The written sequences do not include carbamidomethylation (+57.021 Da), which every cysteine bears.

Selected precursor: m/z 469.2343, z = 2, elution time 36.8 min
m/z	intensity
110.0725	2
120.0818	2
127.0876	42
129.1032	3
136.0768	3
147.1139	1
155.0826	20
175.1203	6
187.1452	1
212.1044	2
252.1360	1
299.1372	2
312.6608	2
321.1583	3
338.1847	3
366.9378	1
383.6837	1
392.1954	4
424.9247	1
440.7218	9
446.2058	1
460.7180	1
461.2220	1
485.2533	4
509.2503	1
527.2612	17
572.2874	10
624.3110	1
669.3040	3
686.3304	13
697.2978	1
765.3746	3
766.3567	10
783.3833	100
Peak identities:
y1+ 175.1203
y2+ 338.1847
y3+ 485.2533
y4+ 572.2874
y5+ 686.3304
y6+ 783.3833
y6++ 392.1954
y7++ 440.7218
b2+ 155.0826
b3+ 252.1360
y2-NH3+ 321.1583
y5-NH3+ 669.3040
y6-H2O+ 765.3746
y6-NH3+ 766.3567
y6-NH3++ 383.6837
a2+ 127.0876
prec-NH3++ 460.7180
int(PN) 212.1044
int(PNS) 299.1372
int(PNSF) 446.2058
imm F 120.0818
imm Y 136.0768
prec-NH3++ isotope 461.2220
Best candidate: GPPNSFYR
Est. probability: 99%
Next best: none in contention
Molecular formula: C43H60N12O12
Theoretical neutral mass: 936.4454 Da
Matched intensity: 89%
Source protein: F-box/WD repeat-containing protein 11 (FBXW11, Q9UKB1)
Protein positions: 199-206
Organism: Homo sapiens
Residues the ladder does not order: none

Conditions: The biological material was derived from Homo sapiens. Ions fragmented via HCD.